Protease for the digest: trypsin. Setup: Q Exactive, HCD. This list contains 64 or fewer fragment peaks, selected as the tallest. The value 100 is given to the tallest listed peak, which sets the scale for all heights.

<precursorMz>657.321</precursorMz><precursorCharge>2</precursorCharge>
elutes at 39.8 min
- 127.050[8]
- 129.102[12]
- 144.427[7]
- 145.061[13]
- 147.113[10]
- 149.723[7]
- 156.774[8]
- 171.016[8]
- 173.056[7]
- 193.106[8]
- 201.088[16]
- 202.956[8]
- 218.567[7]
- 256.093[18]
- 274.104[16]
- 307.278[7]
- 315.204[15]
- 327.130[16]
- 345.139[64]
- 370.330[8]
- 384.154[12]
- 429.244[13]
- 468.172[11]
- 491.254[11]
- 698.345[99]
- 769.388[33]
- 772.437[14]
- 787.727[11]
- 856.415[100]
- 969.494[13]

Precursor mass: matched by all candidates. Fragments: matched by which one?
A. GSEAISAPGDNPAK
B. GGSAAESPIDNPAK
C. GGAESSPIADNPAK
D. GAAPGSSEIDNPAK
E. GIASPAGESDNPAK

Final answer: A, GSEAISAPGDNPAK. The counts of b and y ions that match are 10 for A, 3 for B, 3 for C, 3 for D and 3 for E.

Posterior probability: 99%
Assignments: 147.113 (y1) | 315.204 (y3) | 429.244 (y4) | 698.345 (y7) | 769.388 (y8) | 856.415 (y9) | 969.494 (y10) | 145.061 (b2) | 274.104 (b3) | 345.139 (b4) | 129.102 (y1-H2O) | 127.050 (b2-H2O) | 256.093 (b3-H2O) | 327.130 (b4-H2O) | 173.056 (int GD) | 201.088 (int EA) | 384.154 (int PGDN)